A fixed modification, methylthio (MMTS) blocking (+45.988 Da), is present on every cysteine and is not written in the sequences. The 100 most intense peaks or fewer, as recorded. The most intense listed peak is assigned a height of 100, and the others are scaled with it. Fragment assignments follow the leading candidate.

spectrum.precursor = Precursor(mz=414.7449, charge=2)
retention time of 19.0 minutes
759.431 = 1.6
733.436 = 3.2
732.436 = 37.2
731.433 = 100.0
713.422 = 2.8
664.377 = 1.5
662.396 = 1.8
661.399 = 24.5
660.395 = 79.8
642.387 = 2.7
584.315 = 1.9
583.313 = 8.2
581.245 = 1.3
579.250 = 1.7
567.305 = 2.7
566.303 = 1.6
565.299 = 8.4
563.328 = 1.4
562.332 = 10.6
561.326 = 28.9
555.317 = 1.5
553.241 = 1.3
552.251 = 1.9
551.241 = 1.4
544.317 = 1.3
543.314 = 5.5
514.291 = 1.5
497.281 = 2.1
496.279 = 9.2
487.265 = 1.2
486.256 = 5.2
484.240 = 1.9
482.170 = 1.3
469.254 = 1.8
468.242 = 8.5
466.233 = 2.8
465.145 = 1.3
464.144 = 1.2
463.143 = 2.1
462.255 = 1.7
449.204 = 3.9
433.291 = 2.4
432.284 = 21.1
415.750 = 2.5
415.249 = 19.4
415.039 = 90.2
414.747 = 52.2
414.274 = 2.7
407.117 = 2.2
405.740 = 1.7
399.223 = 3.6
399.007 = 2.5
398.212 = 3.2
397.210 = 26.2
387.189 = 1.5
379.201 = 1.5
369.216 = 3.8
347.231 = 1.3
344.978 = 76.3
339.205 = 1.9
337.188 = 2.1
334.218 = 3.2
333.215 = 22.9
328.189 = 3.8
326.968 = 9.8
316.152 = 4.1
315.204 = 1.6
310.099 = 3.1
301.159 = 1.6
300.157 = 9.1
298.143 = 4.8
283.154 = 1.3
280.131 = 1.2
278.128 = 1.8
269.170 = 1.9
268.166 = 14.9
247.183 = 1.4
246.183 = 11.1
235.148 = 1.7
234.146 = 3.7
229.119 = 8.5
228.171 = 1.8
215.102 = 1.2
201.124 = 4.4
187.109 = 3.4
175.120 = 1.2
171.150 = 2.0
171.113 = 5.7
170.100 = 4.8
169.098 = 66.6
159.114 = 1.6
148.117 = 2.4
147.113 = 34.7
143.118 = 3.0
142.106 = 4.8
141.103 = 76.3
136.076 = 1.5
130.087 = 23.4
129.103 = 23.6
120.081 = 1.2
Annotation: 147.113 = y_1, 246.183 = y_2, 333.215 = y_3, 432.284 = y_4, 561.326 = y_5, 660.395 = y_6, 731.433 = y_7, 169.098 = b_2, 268.166 = b_3, 397.210 = b_4, 496.279 = b_5, 583.313 = b_6, 129.103 = y_1-H2O, 130.087 = y_1-NH3, 228.171 = y_2-H2O, 315.204 = y_3-H2O, 414.274 = y_4-H2O, 543.314 = y_5-H2O, 642.387 = y_6-H2O, 713.422 = y_7-H2O, 379.201 = b_4-H2O, 565.299 = b_6-H2O, 141.103 = a_2, 369.216 = a_4, 555.317 = a_6, 405.740 = p-H2O^2+, 414.747 = p^2+, 143.118 = int AV-CO, 159.114 = int VS-CO, 171.113 = int AV, 187.109 = int VS, 201.124 = int VE-CO, 229.119 = int VE, 298.143 = int EVS-H2O, 300.157 = int AVE, 316.152 = int EVS, 328.189 = int VEV, 399.223 = int AVEV, 142.106 = a_2 13C, 148.117 = y_1 13C, 170.100 = b_2 13C, 247.183 = y_2 13C, 269.170 = b_3 13C, 301.159 = int AVE 13C, 334.218 = y_3 13C, 398.212 = b_4 13C, 415.249 = p^2+ 13C, 415.750 = p^2+ 13C2, 433.291 = y_4 13C, 497.281 = b_5 13C, 544.317 = y_5-H2O 13C, 562.332 = y_5 13C, 566.303 = b_6-H2O 13C, 584.315 = b_6 13C, 661.399 = y_6 13C, 732.436 = y_7 13C, 733.436 = y_7 13C2
Match: PAVEVSVK
Est. probability: 90%
Chemical formula: C37H65N9O12; Intensity explained: 76%; Measured neutral mass: 827.475 Da

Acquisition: The sample was sourced from Saccharomyces cerevisiae. Cleaved with trypsin.